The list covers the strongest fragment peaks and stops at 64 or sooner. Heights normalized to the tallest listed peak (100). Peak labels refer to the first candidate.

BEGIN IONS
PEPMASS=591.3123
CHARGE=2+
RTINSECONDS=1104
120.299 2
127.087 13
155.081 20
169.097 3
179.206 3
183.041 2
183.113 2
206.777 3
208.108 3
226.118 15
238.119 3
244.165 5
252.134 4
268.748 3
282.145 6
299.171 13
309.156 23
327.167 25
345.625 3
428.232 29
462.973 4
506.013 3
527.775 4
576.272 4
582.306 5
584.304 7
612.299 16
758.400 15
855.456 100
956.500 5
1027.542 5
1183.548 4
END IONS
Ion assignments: y2+ +PK 244.165, y8+ 758.400, y9+ +P 855.456, y9++ 428.232, y10+ +T 956.500, y11+ +A 1027.542, b2+ +GP 155.081, b3+ +A 226.118, b4+ +T 327.167, b3-H2O+ 208.108, b4-H2O+ 309.156, a2+ 127.087, a4+ 299.171, parent-H2O++ 582.306, internal PA 169.097, internal PPS 282.145
Call: GPATPPSATSAPK [probable, 90%]
Formula: C51H84N14O18 | Backbone bonds with an ion: 5 of 12 | Species: Candidatus Thiodictyon | Termini: one end was not made by the enzyme

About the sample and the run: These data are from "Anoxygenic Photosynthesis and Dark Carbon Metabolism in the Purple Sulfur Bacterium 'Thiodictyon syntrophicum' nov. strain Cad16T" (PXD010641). The sample was sourced from Candidatus Thiodictyon syntrophicum str. Cad16. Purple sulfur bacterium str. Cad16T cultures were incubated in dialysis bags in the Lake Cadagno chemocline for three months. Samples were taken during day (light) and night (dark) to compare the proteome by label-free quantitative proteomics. Sample conditions: strain: Cad16T; genome: GCA_002813775.1; material: cells from in situ dialysis bag culture; medium: autotrophic Pfennig's medium II; setting: Lake Cadagno chemocline, in situ. Peptides were produced with trypsin as the protease. Spectra were recorded on Q Exactive using HCD fragmentation.